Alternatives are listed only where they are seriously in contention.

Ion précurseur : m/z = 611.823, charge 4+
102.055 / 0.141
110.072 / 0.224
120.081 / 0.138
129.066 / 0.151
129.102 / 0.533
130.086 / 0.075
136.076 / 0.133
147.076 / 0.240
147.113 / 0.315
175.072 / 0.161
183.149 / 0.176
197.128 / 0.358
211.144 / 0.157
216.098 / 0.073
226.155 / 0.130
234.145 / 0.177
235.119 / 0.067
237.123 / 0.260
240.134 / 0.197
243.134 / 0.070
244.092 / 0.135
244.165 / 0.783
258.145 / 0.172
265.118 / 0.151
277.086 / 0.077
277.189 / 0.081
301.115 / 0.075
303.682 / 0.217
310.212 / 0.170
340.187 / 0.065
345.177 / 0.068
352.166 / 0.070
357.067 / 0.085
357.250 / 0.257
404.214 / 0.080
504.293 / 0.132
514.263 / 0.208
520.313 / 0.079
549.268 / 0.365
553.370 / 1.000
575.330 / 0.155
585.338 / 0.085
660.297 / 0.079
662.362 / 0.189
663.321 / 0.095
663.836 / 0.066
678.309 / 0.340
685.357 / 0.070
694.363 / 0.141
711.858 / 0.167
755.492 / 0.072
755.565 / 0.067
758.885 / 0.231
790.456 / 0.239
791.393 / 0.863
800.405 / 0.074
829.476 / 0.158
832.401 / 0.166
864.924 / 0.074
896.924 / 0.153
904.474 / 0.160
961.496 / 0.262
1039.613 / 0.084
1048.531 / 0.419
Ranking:
#1 TRFVASKPLEEEEM(+15.99)EVPVLPK (confidence 99%)
Chemical formula: C109H178N26O35S; Calculated mass: 2443.2669 Da; Bond coverage: 12 of 20; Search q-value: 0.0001; Source protein: Nuclear pore complex protein Nup153 (NUP153, P49790); Residues: 454-474; Protein's organism: Homo sapiens; Precursor neutral mass: 2443.263 Da; Stretches of unproven order: T1-V4, P8-E12, P17-V18
Fragment matches: imm. E at 102.06, imm. F at 120.08, y1-H2O+ at 129.10, y1-NH3+ at 130.09, y1+ at 147.11, y2-H2O+ at 226.16, internal VAS-H2O at 240.13, y2+ at 244.17, internal VAS at 258.15, y5++ at 277.19, internal PVL at 310.21, internal PLE at 340.19, y3+ at 357.25, b4+ at 504.29, y5+ at 553.37, b5+ at 575.33, b6+ at 662.36, b12-H2O++ at 685.36, b12++ at 694.36, b13++ at 758.89, b7+ at 790.46, b14++ at 832.40, b15++ at 896.92

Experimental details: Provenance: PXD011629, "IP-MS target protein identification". Experimental condition: material: SDS-PAGE gel band of immunoprecipitate; treatment: immunoprecipitation with monoclonal antibody; extract: antibody pull-down, in-gel digest. Protease: trypsin. The data were collected using HCD fragmentation.